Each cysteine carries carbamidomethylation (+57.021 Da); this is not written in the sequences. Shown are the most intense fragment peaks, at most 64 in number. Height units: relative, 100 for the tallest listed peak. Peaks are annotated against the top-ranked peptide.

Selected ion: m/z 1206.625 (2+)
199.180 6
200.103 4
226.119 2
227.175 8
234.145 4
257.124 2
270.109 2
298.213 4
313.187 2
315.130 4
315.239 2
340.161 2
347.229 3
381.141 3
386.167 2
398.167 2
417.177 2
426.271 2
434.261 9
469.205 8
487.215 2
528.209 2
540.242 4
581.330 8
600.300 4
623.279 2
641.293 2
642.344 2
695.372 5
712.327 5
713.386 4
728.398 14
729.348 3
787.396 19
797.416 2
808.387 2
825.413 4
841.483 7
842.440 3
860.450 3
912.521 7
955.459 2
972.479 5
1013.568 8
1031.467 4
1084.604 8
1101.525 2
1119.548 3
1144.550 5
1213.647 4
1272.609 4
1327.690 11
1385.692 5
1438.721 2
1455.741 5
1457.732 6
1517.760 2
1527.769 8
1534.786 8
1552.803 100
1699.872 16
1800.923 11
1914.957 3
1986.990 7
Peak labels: 1552.803 (y14) | 1699.872 (y15) | 728.398 (y6) | 1800.923 (y16) | 1327.690 (y12) | 434.261 (y4) | 227.175 (b2) | 1084.604 (y10) | 581.330 (y5) | 1534.786 (y14-H2O) | 469.205 (int(PQNE)) | 1013.568 (y9) | 912.521 (y8) | 841.483 (y7) | 1986.990 (y18) | 199.180 (a2) | 1455.741 (y13) | 695.372 (b7-H2O) | 540.242 (int(PQNEA)) | 200.103 (int(AQ)) | 234.145 (y2) | 1213.647 (y11) | 713.386 (b7) | 315.130 (int(QGE)) | 298.213 (b3) | 860.450 (b8) | 842.440 (b8-H2O) | 347.229 (y3) | 641.293 (int(PQNEAT)) | 386.167 (int(AQGE)) | 226.119 (int(PQ)) | 340.161 (int(PQN)) | 313.187 (int(LAQ)) | 426.271 (b4) | 257.124 (int(AQG)) | 1438.721 (y13-NH3)
Possible peptides:
  LLAQGETFPQNEATALFFSISK [0.99]
Protein: Coatomer subunit gamma (SEC21, P32074)
Position in protein: 51-72
Order not shown by the fragments: G5-E6, S21-K22

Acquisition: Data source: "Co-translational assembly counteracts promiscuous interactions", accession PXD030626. Organism of origin: Saccharomyces cerevisiae. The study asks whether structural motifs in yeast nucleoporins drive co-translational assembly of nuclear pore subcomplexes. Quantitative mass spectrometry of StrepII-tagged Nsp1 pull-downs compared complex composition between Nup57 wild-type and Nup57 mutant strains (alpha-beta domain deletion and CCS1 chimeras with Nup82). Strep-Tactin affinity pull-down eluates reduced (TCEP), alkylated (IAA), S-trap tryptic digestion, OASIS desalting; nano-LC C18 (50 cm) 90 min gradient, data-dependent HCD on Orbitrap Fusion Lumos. The sample: material: affinity pull-down eluate. Enzymatic digestion was performed using trypsin. These spectra were measured on Orbitrap Fusion Lumos. Fragments with a clear isotope pattern were recalculated as singly charged ions.